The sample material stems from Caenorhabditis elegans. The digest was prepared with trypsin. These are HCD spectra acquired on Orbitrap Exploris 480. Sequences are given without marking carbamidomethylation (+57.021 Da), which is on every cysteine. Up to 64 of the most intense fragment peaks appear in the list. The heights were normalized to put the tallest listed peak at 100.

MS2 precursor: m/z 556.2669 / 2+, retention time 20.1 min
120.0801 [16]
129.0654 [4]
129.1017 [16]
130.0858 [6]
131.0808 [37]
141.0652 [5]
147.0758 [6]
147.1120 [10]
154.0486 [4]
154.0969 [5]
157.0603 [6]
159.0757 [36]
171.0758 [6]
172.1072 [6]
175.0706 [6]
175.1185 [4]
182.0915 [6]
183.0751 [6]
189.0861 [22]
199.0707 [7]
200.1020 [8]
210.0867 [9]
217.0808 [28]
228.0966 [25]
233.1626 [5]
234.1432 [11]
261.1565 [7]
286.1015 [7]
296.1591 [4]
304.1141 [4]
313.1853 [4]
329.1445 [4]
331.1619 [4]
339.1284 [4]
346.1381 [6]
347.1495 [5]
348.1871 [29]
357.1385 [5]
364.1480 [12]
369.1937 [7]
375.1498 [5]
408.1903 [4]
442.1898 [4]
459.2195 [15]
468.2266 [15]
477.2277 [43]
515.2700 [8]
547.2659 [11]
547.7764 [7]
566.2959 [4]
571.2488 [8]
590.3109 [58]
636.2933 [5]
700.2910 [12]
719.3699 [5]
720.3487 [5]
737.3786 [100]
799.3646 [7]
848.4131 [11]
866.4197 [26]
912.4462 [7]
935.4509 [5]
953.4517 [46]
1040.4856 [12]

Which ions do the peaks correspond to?
y1 = 147.1120 | y2 = 234.1432 | y3 = 348.1871 | y4 = 477.2277 | y5 = 590.3109 | y6 = 737.3786 | y6²⁺ = 369.1937 | y7 = 866.4197 | y8 = 953.4517 | y9 = 1040.4856 | b2 = 159.0757 | b4 = 375.1498 | y1-H2O = 129.1017 | y1-NH3 = 130.0858 | y3-NH3 = 331.1619 | y4-H2O = 459.2195 | y6-H2O = 719.3699 | y6-NH3 = 720.3487 | y7-H2O = 848.4131 | y8-H2O = 935.4509 | y8-H2O²⁺ = 468.2266 | b2-H2O = 141.0652 | b3-H2O = 228.0966 | b4-H2O = 357.1385 | a2 = 131.0808 | internal SS-CO = 147.0758 | internal SS-H2O = 157.0603 | internal SS = 175.0706 | internal SE-CO = 189.0861 | internal SE-H2O = 199.0707 | internal SE = 217.0808 | internal FL-CO = 233.1626 | internal FL = 261.1565 | internal SSE-H2O = 286.1015 | internal SSE = 304.1141 | internal SEF-H2O = 346.1381 | internal SEF = 364.1480 | immonium F = 120.0801

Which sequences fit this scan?
ASSEFLENSK - confident

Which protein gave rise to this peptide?
Protein transport protein Sec24C (sec-24.1, Q19371), residues 1003 to 1012.

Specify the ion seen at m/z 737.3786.
m/z 737.3786 is due to y6, that is, the last 6 residues (FLENSK), charge 1+.

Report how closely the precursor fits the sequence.
The theoretical value, m/z 556.2669, yields a relative error of -0.1 ppm.